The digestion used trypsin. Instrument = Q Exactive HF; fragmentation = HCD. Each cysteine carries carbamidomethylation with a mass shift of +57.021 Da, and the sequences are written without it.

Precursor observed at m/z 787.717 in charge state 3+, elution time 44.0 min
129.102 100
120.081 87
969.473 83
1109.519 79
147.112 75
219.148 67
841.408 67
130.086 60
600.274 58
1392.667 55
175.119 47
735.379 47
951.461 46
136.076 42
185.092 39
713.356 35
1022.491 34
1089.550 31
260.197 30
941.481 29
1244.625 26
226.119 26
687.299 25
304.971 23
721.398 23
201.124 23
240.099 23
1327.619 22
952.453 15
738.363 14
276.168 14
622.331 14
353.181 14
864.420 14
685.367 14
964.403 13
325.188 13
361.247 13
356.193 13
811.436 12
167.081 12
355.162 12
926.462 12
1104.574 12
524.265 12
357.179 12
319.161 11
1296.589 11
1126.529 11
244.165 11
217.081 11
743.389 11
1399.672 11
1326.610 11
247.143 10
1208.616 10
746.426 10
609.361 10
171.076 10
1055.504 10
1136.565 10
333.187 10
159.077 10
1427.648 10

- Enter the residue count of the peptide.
  The peptide is 22 residues long.

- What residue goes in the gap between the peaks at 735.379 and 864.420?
  Here the gap is 129.041, a match for glutamate (E) with its residue mass of 129.043.

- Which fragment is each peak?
  175.119	y_1 +R
276.168	y_2 +T
735.379	y_7
864.420	y_8 +E
951.461	y_9 +S
1022.491	y_10 +A
1109.519	y_11 +S
1208.616	y_12 +V
1392.667	y_14 +PS
600.274	b_5
713.356	b_6 +L
357.179	b_6 2+
841.408	b_7 +Q
969.473	b_8 +Q
952.453	b_8-NH3
941.481	a_8

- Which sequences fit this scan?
  REEGQLQQPSVSASEGTGLMTR (firm, 99%)

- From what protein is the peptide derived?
  HECT-type E3 ubiquitin transferase (Herc1, E9PZP8), residues 1467 to 1488.

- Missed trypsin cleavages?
  Missed sites: 1, after R1.

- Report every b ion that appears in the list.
  b5, b6, b7 and b8.

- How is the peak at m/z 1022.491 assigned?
  Ion y_10 is the peak at m/z 1022.491: the last 10 residues (ASEGTGLMTR), charge 1+.